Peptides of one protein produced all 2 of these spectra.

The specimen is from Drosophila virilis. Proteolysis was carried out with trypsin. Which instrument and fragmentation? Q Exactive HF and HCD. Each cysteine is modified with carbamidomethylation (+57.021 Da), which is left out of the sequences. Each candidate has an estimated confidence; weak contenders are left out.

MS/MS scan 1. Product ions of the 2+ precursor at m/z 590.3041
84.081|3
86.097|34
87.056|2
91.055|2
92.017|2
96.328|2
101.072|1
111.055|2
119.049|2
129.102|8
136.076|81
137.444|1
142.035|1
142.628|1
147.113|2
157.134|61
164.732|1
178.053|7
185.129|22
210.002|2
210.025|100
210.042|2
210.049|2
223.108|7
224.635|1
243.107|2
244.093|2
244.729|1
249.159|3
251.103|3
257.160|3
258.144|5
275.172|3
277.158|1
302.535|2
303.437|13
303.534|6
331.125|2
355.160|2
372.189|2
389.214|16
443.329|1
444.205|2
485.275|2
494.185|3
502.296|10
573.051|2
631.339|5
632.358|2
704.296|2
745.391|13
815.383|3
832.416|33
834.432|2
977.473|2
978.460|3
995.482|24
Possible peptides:
#1 ALYSNELNQK | confident, 99%
Labelled peaks: 136.076 -> immonium Y, 157.134 -> a2, 86.097 -> immonium L/I, 832.416 -> y7, 995.482 -> y8, 185.129 -> b2, 389.214 -> y3, 745.391 -> y6, 502.296 -> y4, 129.102 -> y1-H2O, 223.108 -> int. YS-CO, 631.339 -> y5, 258.144 -> y2-NH3, 815.383 -> y7-NH3, 275.172 -> y2, 978.460 -> y8-NH3, 251.103 -> int. YS, 494.185 -> int. YSNE, 257.160 -> y2-H2O, 84.081 -> immonium K-NH3, 331.125 -> int. SNE, 147.113 -> y1, 977.473 -> y8-H2O, 372.189 -> y3-NH3, 87.056 -> immonium N, 485.275 -> y4-NH3, 243.107 -> int. NQ, 244.093 -> int. NE, 101.072 -> immonium Q

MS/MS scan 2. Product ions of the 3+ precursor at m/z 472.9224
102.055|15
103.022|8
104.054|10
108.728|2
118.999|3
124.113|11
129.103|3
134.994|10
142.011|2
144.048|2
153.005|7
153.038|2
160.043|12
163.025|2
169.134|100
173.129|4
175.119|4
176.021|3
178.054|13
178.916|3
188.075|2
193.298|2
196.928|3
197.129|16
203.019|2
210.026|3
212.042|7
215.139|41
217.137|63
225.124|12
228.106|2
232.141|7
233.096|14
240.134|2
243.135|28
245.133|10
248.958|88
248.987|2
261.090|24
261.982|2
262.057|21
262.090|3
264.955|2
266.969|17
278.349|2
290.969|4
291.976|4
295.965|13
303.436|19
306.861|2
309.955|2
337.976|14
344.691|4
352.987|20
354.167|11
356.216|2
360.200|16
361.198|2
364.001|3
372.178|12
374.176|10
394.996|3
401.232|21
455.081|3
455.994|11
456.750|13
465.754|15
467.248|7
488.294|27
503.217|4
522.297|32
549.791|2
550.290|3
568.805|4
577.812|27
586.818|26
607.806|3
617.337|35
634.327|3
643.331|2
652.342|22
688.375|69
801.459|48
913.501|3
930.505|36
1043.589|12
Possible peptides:
#1 LMELELAEKQGR | confident, 99%
Labelled peaks: 688.375 -> y6, 217.137 -> a2, 801.459 -> y7, 215.139 -> int. EL-CO, 930.505 -> y8, 617.337 -> y5, 522.297 -> y9++, 243.135 -> int. EL, 488.294 -> y4, 577.812 -> y10-H2O++, 586.818 -> y10++, 261.090 -> int. ME, 652.342 -> y11++, 401.232 -> y7++, 360.200 -> y3, 102.055 -> immonium E, 465.754 -> y8++, 233.096 -> int. ME-CO, 456.750 -> y8-H2O++, 1043.589 -> y9, 225.124 -> int. EL-H2O, 372.178 -> int. ELE, 354.167 -> int. ELE-H2O, 245.133 -> b2, 374.176 -> b3, 104.054 -> immonium M, 232.141 -> y2, 467.248 -> precursor-NH3+++, 344.691 -> y6++, 175.119 -> y1, 503.217 -> int. MELE, 356.216 -> int. LEL, 643.331 -> y11-H2O++

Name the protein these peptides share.
M-phase phosphoprotein 6 (Dvir\GJ16137, B4MDN7).

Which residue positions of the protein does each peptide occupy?
ALYSNELNQK (37-46), LMELELAEKQGR (83-94).

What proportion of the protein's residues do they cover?
22 of 164 amino acid residues (13%).